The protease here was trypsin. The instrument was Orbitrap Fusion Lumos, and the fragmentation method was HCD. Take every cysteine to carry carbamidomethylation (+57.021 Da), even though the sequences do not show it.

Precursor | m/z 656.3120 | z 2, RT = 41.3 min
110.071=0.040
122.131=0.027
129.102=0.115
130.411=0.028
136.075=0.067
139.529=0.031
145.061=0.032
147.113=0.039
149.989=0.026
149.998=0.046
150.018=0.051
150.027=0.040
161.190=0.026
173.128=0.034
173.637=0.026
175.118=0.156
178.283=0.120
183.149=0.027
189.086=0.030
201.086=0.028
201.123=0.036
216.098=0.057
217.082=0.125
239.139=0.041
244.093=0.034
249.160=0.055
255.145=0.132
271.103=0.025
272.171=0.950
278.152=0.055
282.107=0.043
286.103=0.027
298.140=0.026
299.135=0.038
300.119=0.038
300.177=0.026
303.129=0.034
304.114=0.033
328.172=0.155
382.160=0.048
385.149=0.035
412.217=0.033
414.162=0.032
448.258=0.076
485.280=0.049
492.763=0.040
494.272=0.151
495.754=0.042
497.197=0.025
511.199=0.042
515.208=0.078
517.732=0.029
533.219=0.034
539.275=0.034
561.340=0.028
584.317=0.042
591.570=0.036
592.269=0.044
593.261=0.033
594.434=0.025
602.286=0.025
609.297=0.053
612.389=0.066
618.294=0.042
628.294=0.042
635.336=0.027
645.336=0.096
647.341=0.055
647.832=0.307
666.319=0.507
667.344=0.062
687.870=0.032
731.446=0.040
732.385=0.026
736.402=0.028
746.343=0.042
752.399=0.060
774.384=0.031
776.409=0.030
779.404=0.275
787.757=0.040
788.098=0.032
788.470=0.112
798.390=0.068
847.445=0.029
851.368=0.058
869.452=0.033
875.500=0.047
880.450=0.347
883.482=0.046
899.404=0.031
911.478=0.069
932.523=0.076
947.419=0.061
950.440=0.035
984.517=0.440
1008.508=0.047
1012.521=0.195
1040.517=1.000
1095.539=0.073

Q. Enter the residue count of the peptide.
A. Number of residues: 12.

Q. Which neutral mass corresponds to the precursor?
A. From (m/z − 1.00728) × 2 we get 1310.609 Da.

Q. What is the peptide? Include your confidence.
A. TDSQTIGDFATR
Reliability: 0.99

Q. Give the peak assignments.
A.
  175.118 y1
  189.086 a2
  217.082 b2
  286.103 b3-H2O
  304.114 b3
  414.162 b4-H2O
  494.272 y4
  495.754 y9-H2O++
  515.208 b5-H2O
  533.219 b5
  592.269 y5-NH3
  609.297 y5
  628.294 b6-H2O
  666.319 y6
  779.404 y7
  880.450 y8
  1008.508 y9
  1095.539 y10